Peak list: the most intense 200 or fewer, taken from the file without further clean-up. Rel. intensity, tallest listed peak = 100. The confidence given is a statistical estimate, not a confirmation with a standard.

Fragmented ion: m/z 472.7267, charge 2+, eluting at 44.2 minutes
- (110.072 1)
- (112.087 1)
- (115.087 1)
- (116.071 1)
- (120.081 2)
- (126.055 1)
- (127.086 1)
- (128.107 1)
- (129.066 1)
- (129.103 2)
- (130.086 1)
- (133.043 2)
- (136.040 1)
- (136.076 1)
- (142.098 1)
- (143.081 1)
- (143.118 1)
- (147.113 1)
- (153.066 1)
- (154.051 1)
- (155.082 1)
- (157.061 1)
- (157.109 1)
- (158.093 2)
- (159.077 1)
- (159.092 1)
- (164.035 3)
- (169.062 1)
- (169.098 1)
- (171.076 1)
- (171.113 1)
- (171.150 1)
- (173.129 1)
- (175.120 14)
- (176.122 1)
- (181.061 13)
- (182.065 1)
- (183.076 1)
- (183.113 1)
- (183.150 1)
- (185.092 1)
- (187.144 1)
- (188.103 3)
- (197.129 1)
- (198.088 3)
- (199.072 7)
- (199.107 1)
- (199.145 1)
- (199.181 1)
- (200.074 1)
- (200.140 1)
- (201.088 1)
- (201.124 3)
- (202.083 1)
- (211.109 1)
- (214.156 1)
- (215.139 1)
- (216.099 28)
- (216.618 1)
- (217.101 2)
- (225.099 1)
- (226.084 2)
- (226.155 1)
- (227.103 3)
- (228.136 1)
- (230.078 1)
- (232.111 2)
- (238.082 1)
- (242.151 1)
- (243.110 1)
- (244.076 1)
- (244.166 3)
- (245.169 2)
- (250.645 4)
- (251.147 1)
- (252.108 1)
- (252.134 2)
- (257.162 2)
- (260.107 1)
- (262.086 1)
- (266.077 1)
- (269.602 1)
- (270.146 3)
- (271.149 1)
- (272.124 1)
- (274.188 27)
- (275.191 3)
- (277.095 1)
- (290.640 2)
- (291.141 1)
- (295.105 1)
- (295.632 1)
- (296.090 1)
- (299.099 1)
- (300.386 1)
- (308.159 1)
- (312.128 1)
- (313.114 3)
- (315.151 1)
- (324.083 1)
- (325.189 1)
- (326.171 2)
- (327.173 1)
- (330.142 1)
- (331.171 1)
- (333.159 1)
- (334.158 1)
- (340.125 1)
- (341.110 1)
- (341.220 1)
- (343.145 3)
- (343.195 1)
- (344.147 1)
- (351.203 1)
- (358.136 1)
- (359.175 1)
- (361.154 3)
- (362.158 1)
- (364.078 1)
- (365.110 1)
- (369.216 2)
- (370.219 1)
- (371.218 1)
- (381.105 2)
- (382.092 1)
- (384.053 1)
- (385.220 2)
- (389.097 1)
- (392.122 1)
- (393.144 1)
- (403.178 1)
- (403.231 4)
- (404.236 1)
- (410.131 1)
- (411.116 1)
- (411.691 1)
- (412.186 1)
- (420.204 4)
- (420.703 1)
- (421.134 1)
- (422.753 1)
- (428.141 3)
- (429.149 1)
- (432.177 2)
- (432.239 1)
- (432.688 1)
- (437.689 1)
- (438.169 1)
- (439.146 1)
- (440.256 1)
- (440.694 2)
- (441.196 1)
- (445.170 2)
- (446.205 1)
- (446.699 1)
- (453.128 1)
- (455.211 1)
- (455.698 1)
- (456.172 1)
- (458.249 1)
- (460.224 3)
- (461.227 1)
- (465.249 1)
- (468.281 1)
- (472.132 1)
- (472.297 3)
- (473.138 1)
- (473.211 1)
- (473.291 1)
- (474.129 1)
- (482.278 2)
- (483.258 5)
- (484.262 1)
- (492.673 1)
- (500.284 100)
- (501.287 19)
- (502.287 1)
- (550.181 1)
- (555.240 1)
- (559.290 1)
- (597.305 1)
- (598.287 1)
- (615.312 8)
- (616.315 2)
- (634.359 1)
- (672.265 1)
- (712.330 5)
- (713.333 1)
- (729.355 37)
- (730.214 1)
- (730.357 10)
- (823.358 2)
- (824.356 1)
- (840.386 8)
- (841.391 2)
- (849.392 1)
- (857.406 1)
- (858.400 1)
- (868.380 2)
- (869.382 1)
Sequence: SQNDPEVR
Chance of being right: 0.99
Modifications: none
Chemical formula: C37H61N13O16
Bond coverage: 7 of 7
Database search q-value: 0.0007
Residues whose order the peaks leave open: none
Explained peaks: 112.087 [R-NH3 immonium] | 157.109 [y1-H2O] | 158.093 [y1-NH3] | 175.120 [y1] | 176.122 [y1 13C] | 188.103 [a2] | 198.088 [b2-H2O] | 199.072 [b2-NH3] | 199.107 [internal-PE-CO] | 202.083 [internal-ND-CO] | 216.099 [b2] | 217.101 [b2 13C] | 227.103 [internal-PE] | 230.078 [internal-ND] | 243.110 [internal-QN] | 250.645 [y4 2+] | 251.147 [y4 2+ 13C] | 257.162 [y2-NH3] | 274.188 [y2] | 275.191 [y2 13C] | 308.159 [y5 2+] | 312.128 [b3-H2O] | 313.114 [b3-NH3] | 326.171 [internal-PEV] | 327.173 [internal-PEV 13C] | 330.142 [b3] | 358.136 [internal-QND] | 385.220 [y3-H2O] | 403.231 [y3] | 404.236 [y3 13C] | 420.204 [y7-H2O 2+] | 420.703 [y7-H2O 2+ 13C] | 428.141 [b4-NH3] | 445.170 [b4] | 456.172 [internal-NDPE] | 482.278 [y4-H2O] | 483.258 [y4-NH3] | 484.262 [y4-NH3 13C] | 500.284 [y4] | 501.287 [y4 13C] | 502.287 [y4 13C2] | 597.305 [y5-H2O] | 598.287 [y5-NH3] | 615.312 [y5] | 616.315 [y5 13C] | 712.330 [y6-NH3] | 713.333 [y6-NH3 13C] | 729.355 [y6] | 730.357 [y6 13C] | 840.386 [y7-NH3] | 841.391 [y7-NH3 13C] | 857.406 [y7]

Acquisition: Organism(s): Homo sapiens. The proteins had been digested by trypsin. Recorded with HCD fragmentation (instrument: Q Exactive).